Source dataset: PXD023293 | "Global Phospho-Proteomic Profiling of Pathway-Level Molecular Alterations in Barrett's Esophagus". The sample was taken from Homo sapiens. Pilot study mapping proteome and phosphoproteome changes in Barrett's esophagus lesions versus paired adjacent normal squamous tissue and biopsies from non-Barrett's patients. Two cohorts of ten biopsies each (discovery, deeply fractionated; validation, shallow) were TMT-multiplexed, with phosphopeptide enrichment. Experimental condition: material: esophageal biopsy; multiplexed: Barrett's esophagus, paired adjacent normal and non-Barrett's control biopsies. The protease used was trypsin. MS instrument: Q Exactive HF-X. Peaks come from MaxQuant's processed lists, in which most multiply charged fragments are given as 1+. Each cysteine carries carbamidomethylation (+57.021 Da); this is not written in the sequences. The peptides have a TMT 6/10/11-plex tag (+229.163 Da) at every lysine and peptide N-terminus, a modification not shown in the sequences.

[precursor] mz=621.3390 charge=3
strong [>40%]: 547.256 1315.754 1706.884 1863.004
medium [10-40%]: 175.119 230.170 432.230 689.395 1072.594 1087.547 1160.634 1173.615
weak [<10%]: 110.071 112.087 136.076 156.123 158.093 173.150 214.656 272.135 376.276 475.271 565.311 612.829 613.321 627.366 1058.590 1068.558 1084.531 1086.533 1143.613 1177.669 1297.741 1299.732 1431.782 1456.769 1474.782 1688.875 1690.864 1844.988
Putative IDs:
1) SDDPGKDLTSVNR - 99%
Chemical formula: C72[13C]8H134N20[15N]2O28; Precursor mass error: +0.3 ppm; Explained intensity: 47%; Protein: Spectrin beta chain, erythrocytic (SPTB, P11277); Residues: 1404-1416; Organism: Homo sapiens; Neutral mass: 1860.995 Da
Ion assignments: y1 (175.119); y6 (689.395); y10 (1315.754); b2 (432.230); b3 (547.256); b6 (1058.590); b7 (1173.615); b10 (1474.782); y1-NH3 (158.093); y2-NH3 (272.135); y10-H2O (1297.741); b10-H2O (1456.769); internal DPGK (627.366); imm. R-NH3 (112.087); cleaved tag (230.170)